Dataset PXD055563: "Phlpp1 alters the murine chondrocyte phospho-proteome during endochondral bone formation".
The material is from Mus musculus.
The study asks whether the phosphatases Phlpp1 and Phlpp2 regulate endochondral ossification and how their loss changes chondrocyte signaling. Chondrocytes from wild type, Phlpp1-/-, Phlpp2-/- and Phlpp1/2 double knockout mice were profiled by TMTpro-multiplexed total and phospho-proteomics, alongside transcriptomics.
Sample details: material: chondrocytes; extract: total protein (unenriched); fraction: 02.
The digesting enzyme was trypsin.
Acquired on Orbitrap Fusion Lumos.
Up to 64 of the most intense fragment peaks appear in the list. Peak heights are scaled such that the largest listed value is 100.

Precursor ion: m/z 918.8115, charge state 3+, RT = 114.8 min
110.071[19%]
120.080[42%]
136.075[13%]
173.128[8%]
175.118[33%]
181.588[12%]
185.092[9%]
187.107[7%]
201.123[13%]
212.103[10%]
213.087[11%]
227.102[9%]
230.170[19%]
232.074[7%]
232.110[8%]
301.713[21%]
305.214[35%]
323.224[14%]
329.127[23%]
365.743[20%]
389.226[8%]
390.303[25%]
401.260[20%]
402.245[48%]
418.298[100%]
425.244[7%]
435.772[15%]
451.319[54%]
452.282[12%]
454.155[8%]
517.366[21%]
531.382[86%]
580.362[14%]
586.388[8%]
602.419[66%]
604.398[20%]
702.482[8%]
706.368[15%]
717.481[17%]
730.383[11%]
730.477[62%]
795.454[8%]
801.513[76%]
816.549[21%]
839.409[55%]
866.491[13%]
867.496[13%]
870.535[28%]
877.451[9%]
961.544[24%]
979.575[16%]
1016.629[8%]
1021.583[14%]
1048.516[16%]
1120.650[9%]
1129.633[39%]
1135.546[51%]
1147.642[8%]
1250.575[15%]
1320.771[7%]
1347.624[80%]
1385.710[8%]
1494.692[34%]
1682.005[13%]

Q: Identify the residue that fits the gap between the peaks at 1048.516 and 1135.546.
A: Observed difference: 87.030. Matching residue: serine (S). Residue mass: 87.032.

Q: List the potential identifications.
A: [+304.2071]-LIAQAC[+57.0215]VSIFPDSGNFNVDNIR
Confidence: 99%

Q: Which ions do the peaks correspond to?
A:
immonium F	120.08
int(SI-CO)	173.13
y1	175.12
int(PD-CO)	185.09
int(VS)	187.11
int(SI)	201.12
int(PD)	213.09
int(AC[+57.0215])	232.07
intact tag	305.21
a1	390.30
y3	402.25
b1	418.30
b2	531.38
b3	602.42
a4	702.48
y6	730.38
b4	730.48
b5	801.51
y7	877.45
b6	961.54
y9	1048.52
b8-H2O	1129.63
y10	1135.55
b8	1147.64
y11	1250.58
y12	1347.62
y13	1494.69

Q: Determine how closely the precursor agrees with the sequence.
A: Error -0.2 ppm vs. calculated m/z 918.8117.

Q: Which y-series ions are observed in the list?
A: y1, y3, y6, y7, y9, y10, y11, y12 and y13.

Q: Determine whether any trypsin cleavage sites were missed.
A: Zero.

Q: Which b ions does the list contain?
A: b1, b2, b3, b4, b5, b6 and b8.